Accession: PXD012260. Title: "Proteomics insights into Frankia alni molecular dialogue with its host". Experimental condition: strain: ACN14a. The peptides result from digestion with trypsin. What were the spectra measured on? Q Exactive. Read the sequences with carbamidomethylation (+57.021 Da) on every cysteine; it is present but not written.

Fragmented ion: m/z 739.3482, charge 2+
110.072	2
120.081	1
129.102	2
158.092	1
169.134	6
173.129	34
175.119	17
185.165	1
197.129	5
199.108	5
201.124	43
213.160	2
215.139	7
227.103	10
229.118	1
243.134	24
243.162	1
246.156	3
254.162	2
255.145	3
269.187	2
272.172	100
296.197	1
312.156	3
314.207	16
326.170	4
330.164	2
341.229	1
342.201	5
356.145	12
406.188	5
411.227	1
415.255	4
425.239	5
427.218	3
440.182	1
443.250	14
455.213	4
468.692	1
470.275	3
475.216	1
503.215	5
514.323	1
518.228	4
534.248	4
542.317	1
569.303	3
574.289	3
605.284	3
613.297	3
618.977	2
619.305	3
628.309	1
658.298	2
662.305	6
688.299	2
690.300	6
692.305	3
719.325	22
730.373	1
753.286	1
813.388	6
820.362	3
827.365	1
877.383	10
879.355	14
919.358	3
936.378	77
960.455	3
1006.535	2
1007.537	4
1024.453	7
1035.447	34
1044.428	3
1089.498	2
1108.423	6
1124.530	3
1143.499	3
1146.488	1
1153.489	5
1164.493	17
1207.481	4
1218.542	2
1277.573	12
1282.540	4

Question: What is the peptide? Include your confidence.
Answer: {"TVLEVGCGGAQCAR": "99%"}

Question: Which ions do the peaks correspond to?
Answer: 175.119 (y1 +R), 246.156 (y2 +A), 406.188 (y3 +C), 534.248 (y4 +Q), 605.284 (y5 +A), 662.305 (y6 +G), 719.325 (y7 +G), 879.355 (y8 +C), 440.182 (y8(2+)), 936.378 (y9 +G), 468.692 (y9(2+)), 1035.447 (y10 +V), 518.228 (y10(2+)), 1164.493 (y11 +E), 1277.573 (y12 +L), 201.124 (b2 +TV), 314.207 (b3 +L), 443.250 (b4 +E), 542.317 (b5 +V), 158.092 (y1-NH3), 919.358 (y9-NH3), 1146.488 (y11-H2O), 296.197 (b3-H2O), 425.239 (b4-H2O), 173.129 (a2), 415.255 (a4), 514.323 (a5), 185.165 (int. VL-CO), 213.160 (int. VL), 215.139 (int. LE-CO), 229.118 (int. EV), 243.134 (int. LE), 342.201 (int. VLE)
Probable second peptide in the scan: VPEEFGGAGM(+15.99)TDPR [z=2] - 197.129 (b2), 272.172 (y2), 326.170 (b3), 455.213 (b4), 692.305 (y6), 820.362 (y8), 877.383 (y9), 1024.453 (y10), 1153.489 (y11), 1282.540 (y12)